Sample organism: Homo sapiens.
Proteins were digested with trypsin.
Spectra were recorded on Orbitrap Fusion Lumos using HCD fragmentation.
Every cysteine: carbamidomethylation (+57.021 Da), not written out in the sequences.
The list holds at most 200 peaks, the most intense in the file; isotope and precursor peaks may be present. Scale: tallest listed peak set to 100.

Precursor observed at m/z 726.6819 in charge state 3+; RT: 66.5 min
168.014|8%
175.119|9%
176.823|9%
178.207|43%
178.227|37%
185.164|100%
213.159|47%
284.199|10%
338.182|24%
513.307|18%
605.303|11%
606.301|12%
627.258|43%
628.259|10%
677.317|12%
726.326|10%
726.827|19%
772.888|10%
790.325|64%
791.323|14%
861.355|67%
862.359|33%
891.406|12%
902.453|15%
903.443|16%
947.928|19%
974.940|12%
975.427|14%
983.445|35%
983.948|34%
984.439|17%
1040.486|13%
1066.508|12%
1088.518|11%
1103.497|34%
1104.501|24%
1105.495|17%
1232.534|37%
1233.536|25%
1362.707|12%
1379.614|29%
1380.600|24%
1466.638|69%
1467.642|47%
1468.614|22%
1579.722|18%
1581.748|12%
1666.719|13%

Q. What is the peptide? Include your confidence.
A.
1. VLANNSLSFEK[+114.0429]AYCEYR	99%

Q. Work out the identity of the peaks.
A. 175.119 = y1 | 185.164 = a2 | 213.159 = b2 | 284.199 = b3 | 338.182 = y2 | 627.258 = y4 | 628.259 = y4 iso1 | 790.325 = y5 | 791.323 = y5 iso1 | 861.355 = y6 | 862.359 = y6 iso1 | 947.928 = y14 2+ | 974.940 = y15-NH3 2+ | 983.445 = y15 2+ | 983.948 = y15 2+ iso1 | 1103.497 = y7 | 1104.501 = y7 iso1 | 1105.495 = y7 iso2 | 1232.534 = y8 | 1233.536 = y8 iso1 | 1379.614 = y9 | 1466.638 = y10 | 1467.642 = y10 iso1 | 1579.722 = y11

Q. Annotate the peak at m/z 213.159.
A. Peak m/z 213.159 -> b2: the first 2 residues (VL), charge 1+.

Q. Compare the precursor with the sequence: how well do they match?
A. Theory gives m/z 726.6810; the error is then +1.2 ppm.